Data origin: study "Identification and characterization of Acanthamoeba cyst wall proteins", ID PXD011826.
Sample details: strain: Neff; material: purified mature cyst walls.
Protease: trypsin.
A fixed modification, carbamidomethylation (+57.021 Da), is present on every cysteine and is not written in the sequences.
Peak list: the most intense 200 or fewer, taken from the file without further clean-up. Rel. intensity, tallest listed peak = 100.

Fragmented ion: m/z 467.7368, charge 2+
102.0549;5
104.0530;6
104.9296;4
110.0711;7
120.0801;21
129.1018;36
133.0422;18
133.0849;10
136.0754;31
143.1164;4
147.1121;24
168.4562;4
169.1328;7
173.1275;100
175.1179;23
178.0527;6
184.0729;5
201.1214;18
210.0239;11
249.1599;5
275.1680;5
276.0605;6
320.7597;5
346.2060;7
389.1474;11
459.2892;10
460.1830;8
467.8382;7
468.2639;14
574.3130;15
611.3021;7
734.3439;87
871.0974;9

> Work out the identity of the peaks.
  129.1018 y1-H2O
  133.0422 Imm-C(cam)
  147.1121 y1
  173.1275 a2
  201.1214 b2
  275.1680 y2
  276.0605 internal-CD
  346.2060 y3
  389.1474 internal-LCD
  459.2892 y4
  460.1830 internal-CDLA
  574.3130 y5
  734.3439 y6

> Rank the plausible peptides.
{"SLCDLAQK": "secure"}

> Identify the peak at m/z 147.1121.
The ion y1 gives the peak at m/z 147.1121; it corresponds to the last residue (K), charge 1+.